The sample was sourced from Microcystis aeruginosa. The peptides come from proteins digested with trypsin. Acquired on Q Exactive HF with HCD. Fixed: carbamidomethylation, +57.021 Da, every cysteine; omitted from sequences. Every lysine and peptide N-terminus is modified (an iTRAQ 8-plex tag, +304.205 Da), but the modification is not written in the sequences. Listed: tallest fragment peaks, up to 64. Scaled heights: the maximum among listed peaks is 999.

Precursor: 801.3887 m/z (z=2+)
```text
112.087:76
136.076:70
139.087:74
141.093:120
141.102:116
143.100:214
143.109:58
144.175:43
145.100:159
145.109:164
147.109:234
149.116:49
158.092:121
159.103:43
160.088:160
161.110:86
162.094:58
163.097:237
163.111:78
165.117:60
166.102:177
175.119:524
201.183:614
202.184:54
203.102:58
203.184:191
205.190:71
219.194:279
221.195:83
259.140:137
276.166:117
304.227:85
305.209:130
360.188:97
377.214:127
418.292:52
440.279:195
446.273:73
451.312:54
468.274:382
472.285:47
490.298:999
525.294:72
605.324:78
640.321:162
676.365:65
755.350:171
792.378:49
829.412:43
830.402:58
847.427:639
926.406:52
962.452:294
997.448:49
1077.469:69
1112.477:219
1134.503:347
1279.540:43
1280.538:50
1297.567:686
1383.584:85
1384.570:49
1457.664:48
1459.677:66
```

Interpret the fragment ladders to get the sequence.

The precursor ion at m/z 801.3887 carries charge 2+, so its neutral mass is 1600.763 Da.

Beginning at water plus a proton (19.018), read the y ions from the C-terminus:
y1 175.119: +156.101 = R
y2 276.166: +101.047 = T
y3 377.214: +101.048 = T
y4 490.298: +113.084 = L/I
y5 605.324: +115.026 = D
y6 676.365: +71.041 = A
y8 847.427: +171.062 = a gap, perhaps G + N
y9 962.452: +115.025 = D
y10 1077.469: +115.017 = D
y11 1134.503: +57.034 = G
End of the y ladder to MH+: 467.27 = Y with the terminal +304.21

Beginning at a proton (1.007), read the b ions from the N-terminus:
b1 468.274: +467.267 = Y with the terminal +304.21
b2 525.294: +57.020 = G
b3 640.321: +115.027 = D
b4 755.350: +115.029 = D
b6 926.406: +171.056 = a gap, perhaps G + N
b7 997.448: +71.042 = A
b8 1112.477: +115.029 = D

These singly charged ions give only part of the sequence: YGDD[171.056 Da]ADLTTR. Read L as L or I.

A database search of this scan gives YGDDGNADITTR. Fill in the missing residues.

Gap 171.056 -> GN (171.064)
The peptide's calculated mass is 1600.764 Da.

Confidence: 0.99
Peak labels:
y1 175.119
y2 276.166
y3 377.214
y4 490.298
y5 605.324
y6 676.365
y8 847.427
y9 962.452
y10 1077.469
y11 1134.503
b1 468.274
b2 525.294
b3 640.321
b4 755.350
b6 926.406
b7 997.448
b8 1112.477
y1-NH3 158.092
y2-NH3 259.140
y3-NH3 360.188
y4-H2O 472.285
y8-H2O 829.412
y8-NH3 830.402
a1 440.279
prec-H2O++ 792.378
internal TT 203.102
imm(R-NH3) 112.087
imm(Y) 136.076
cleaved tag 305.209